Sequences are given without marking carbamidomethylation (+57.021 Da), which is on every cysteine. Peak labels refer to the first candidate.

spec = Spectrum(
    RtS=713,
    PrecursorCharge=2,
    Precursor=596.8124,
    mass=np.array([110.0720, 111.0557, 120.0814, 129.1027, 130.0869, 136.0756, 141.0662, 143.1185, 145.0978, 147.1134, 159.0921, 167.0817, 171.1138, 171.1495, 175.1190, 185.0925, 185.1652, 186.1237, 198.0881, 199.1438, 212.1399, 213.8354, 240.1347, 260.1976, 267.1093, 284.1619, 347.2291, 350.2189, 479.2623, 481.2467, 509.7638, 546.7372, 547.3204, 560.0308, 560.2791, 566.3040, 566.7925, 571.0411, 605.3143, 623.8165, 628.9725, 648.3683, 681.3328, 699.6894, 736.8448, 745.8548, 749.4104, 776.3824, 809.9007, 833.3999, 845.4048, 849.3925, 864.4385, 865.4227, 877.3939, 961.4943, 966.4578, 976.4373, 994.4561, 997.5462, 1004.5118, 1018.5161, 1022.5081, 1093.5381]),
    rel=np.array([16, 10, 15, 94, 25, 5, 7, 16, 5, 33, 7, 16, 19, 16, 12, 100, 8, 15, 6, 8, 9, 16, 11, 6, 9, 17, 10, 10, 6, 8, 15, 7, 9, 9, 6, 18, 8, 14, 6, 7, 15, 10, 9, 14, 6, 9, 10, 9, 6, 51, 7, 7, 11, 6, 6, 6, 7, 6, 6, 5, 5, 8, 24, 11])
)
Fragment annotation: 175.1190 (y1 +R) | 547.3204 (y5) | 648.3683 (y6 +T) | 749.4104 (y7 +T) | 864.4385 (y8 +D) | 1022.5081 (y10 +GT) | 1093.5381 (y11 +A) | 171.1138 (b2 +VA) | 1018.5161 (b11) | 1004.5118 (y10-H2O) | 143.1185 (a2)
Matches:
1. VAGTDTTGTTLR [99%]
Modifications: none; Elemental formula: C48H85N15O20

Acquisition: This sample is of Danio rerio origin. Sample details: material: gastrointestinal tract. Digestion of the proteins employed trypsin. Fragmentation by HCD; spectra measured on Q Exactive HF.